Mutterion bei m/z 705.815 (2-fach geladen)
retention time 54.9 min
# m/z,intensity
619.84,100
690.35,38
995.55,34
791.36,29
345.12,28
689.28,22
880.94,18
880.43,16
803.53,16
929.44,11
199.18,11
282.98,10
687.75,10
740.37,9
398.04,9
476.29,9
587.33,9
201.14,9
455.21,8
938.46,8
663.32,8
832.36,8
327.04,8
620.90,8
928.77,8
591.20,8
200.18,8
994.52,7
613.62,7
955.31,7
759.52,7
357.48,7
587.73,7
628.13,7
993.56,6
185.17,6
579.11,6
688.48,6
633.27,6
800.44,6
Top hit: EGNDGFTVDMPTK
Confidence: 99%
Runners-up: none found
Elemental formula: C59H91N15O23S
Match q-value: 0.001
From protein: Biorientation of chromosomes in cell division protein 1-like 1 (Bod1l, E9Q6J5)
Organism: Mus musculus
Residues the ladder does not order: E1-D4, P11-K13
Assignments: y6 = 690.35 | y9 = 995.55 | y7 = 791.36 | y3 = 345.12 | b3-H2O = 282.98 | b4-H2O = 398.04 | y4 = 476.29 | b5-H2O = 455.21 | y8 = 938.46 | y5 = 591.20

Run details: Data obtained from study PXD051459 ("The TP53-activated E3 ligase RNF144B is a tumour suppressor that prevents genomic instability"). organism=Mus musculus. Recorded for this sample: material: oncogene-expressing (E1A, HRas G12V) mouse embryonic fibroblasts; genotype: Rnf144b knockdown (shRNA); medium: DMEM with 10% FBS. The proteins underwent trypsin digestion. Spectra were acquired by HCD fragmentation; the instrument was Orbitrap Eclipse. Fragment m/z values are accurate only to about 0.5.